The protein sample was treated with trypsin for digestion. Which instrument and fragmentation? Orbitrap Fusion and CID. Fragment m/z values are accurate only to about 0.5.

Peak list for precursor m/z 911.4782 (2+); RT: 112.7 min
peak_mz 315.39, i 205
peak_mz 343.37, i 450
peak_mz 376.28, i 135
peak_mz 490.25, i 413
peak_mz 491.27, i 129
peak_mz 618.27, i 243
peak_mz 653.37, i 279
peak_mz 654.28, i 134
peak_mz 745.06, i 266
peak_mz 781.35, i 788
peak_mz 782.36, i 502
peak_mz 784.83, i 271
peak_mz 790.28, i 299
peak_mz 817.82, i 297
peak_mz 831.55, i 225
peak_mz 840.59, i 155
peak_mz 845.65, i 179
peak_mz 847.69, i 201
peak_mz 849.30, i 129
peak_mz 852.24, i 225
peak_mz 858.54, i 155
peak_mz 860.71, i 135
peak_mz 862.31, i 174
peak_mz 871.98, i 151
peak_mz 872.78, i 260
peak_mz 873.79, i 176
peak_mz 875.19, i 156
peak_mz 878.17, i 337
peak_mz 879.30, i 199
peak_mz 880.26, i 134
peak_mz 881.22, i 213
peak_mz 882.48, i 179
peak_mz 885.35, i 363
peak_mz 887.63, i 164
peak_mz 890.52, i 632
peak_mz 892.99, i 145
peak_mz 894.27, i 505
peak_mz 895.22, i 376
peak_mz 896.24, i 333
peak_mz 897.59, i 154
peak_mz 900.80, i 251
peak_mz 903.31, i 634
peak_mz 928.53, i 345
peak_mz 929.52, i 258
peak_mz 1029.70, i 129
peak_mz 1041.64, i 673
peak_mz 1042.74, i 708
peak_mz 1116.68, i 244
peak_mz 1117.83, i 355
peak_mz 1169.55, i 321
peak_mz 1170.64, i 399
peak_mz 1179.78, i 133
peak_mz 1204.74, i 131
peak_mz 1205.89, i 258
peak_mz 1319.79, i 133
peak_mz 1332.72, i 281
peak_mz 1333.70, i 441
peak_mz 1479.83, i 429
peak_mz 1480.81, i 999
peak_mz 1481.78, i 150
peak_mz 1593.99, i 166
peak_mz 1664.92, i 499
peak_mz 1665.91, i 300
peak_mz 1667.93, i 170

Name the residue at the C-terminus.
R (arginine).

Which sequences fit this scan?
(tmt)-IFYQFLYNNNTR
Estimated confidence: confident, 99%

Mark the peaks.
315.39 [a1] | 343.37 [b1] | 490.25 [b2] | 491.27 [b2 isotope] | 618.27 [y5] | 653.37 [b3] | 654.28 [b3 isotope] | 781.35 [y6] | 782.36 [y6 isotope] | 894.27 [y7] | 903.31 [precursor-NH3²⁺] | 928.53 [b5] | 929.52 [b5 isotope] | 1041.64 [y8 or b6] | 1169.55 [y9] | 1204.74 [b7] | 1332.72 [y10] | 1479.83 [y11]